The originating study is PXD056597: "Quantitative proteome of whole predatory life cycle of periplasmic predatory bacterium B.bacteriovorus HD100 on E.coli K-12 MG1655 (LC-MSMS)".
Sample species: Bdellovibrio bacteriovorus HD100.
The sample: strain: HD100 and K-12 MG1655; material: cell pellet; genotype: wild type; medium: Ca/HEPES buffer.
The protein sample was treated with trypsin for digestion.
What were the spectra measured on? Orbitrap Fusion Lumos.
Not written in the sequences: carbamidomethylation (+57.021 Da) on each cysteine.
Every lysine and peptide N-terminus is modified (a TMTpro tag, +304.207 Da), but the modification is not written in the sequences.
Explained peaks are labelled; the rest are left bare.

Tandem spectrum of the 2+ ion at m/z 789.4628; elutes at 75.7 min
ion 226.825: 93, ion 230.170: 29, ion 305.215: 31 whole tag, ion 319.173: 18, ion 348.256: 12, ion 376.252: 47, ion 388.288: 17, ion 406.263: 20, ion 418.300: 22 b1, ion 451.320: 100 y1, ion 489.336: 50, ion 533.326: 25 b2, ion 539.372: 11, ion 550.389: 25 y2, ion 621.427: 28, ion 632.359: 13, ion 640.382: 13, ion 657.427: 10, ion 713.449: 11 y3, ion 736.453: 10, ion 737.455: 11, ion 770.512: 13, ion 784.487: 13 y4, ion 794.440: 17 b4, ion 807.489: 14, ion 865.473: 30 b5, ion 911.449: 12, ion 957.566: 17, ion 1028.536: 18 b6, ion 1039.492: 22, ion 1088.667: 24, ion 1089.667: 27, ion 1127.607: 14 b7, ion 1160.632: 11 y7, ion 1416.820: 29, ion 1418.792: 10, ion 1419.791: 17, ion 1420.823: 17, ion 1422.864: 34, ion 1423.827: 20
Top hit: IDFNAYVK (firm)
Explained intensity: 33% | Species: Bdellovibrio bacteriovorus | Neutral mass: 1576.911 Da | Residues the ladder does not order: F3-N4
Apparently also in the isolation window: ALPAIADAVK, 2+, precursor 789.00. Ions: b2 489.336, y3 621.427, b4 657.427, y4 736.453, b5 770.512, y5 807.489, y8 1088.667